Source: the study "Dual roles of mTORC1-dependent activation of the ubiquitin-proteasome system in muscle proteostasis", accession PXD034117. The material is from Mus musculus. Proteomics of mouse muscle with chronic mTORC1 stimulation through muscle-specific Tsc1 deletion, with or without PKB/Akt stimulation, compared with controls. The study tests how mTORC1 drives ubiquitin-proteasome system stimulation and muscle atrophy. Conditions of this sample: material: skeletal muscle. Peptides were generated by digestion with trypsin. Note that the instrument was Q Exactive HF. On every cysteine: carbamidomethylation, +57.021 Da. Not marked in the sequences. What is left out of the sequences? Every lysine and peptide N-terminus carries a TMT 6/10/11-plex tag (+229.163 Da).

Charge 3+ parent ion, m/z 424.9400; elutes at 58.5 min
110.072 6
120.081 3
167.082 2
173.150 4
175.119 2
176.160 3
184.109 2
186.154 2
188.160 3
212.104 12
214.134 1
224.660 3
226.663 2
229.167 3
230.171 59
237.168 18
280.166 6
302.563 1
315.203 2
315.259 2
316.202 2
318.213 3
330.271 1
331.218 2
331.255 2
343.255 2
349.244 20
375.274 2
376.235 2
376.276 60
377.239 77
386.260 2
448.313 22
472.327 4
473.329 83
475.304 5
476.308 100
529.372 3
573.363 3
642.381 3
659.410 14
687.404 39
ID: FVPNLPK
Confidence: high, 90%
Error: -2.0 ppm
Bonds covered: 6 of 6
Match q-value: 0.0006
Order taken from the database: none
Identified fragments:
mz,ion
376.276,y1+
473.329,y2+
237.168,y2++
377.239,b1+
476.308,b2+
573.363,b3+
687.404,b4+
349.244,a1+
448.313,a2+
659.410,a4+
184.109,PN-CO internal
212.104,PN internal
120.081,immonium F
230.171,whole tag